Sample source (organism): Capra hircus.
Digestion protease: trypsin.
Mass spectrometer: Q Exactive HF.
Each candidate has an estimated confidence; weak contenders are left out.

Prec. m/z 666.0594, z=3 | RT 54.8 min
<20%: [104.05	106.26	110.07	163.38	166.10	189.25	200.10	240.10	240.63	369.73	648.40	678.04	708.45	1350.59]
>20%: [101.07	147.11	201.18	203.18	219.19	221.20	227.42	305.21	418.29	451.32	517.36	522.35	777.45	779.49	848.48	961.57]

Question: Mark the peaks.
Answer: 848.48 = b5, 517.36 = b2, 418.29 = b1, 777.45 = b4, 522.35 = y2, 451.32 = y1, 961.57 = b6, 101.07 = Imm-Q, 305.21 = whole tag, 779.49 = y5, 104.05 = Imm-M, 708.45 = y4, 648.40 = b3, 200.10 = int QA

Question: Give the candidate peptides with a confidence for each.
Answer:
1. [+304.2054]-IVMEAIQQASVAK[+304.2054] [99%]

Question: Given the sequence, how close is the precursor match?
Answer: m/z (calc) = 666.0622; error = -4.2 ppm.

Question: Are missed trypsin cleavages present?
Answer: No missed cleavages.

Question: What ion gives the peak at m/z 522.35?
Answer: m/z 522.35, ion y2, the last 2 residues (AK), charge 1+.